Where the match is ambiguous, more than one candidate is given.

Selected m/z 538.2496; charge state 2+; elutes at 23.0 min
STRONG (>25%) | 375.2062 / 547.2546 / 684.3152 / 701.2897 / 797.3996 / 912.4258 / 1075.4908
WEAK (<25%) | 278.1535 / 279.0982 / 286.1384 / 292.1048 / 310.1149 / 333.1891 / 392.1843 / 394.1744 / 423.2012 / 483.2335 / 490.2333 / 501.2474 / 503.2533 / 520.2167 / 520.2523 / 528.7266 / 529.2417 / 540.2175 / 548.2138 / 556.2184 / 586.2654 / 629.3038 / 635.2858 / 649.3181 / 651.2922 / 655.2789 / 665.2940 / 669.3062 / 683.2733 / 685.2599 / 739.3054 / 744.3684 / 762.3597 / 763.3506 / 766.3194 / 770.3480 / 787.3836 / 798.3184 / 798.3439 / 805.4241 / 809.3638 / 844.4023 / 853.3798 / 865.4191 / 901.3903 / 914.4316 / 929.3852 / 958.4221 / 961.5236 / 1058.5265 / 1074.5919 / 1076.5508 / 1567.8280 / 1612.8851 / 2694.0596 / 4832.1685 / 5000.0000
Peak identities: y2+ (278.15), y3+ (375.21), y4+ (490.23), y5+ (547.25), y6+ (684.32), y7+ (797.40), y8+ (912.43), b2+ (279.10), b3+ (392.18), b4+ (529.24), b5+ (586.27), b6+ (701.29), b7+ (798.34), b8+ (929.39), b6-H2O+ (683.27), a4+ (501.25), a7+ (770.35), a8+ (901.39), prec+ (1075.49), internal HGD (310.11), internal DLHG (423.20)
Leading candidate: YDLHGDPMK (prob. 0.99)
Molecular formula: C47H70N12O15S | Explained intensity: 72% | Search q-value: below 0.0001 | Measured neutral mass: 1074.485 Da | Residues whose order the peaks leave open: none

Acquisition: The analysed material came from Adineta vaga. Cleavage enzyme: trypsin. Instrument used: timsTOF Pro.